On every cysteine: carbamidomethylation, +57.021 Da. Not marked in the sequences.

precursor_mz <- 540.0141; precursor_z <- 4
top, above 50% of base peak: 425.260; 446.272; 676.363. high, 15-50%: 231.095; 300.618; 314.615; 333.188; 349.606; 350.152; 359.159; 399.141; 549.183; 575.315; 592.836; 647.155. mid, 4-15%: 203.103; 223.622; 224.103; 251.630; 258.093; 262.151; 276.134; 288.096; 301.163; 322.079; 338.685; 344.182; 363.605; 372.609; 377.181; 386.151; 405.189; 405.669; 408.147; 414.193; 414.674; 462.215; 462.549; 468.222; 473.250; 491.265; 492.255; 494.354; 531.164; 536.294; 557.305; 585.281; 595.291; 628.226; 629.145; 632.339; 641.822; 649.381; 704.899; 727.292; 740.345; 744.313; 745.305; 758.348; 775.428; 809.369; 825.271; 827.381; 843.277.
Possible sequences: {"QFTPCQLLADHANS(+79.97)PNK(+4.03)K(+4.03)": "85%", "other": "15%"}
Chemical formula: C89H134[2H]8N27O31PS
Mass error: -2.4 ppm
Intensity explained: 8%
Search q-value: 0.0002
Protein match: Trifunctional enzyme subunit alpha, mitochondrial (HADHA, P40939)
Taxon: Homo sapiens
Explained peaks:
| m/z | ion |
|---|---|
| 276.13 | b2 |
| 377.18 | b3 |
| 494.35 | y4 |
| 536.29 | y10-H3PO4^2 |
| 585.28 | y10^2 |
| 592.84 | y11-H3PO4^2 |
| 641.82 | y11^2 |
| 649.38 | y12-H3PO4^2 |
| 744.31 | b6-H2O |

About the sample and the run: The specimen is from Homo sapiens. Sample conditions: strain: Jurkat (CD22BBz CAR clone) co-incubated with NALM6; material: cells; time: 15 min co-incubation; extract: phosphopeptides (TiO2 and Fe-NTA enrichment); fraction: high pH fraction 5. The sample was digested using trypsin. Instrument and fragmentation method: Q Exactive HF-X, HCD.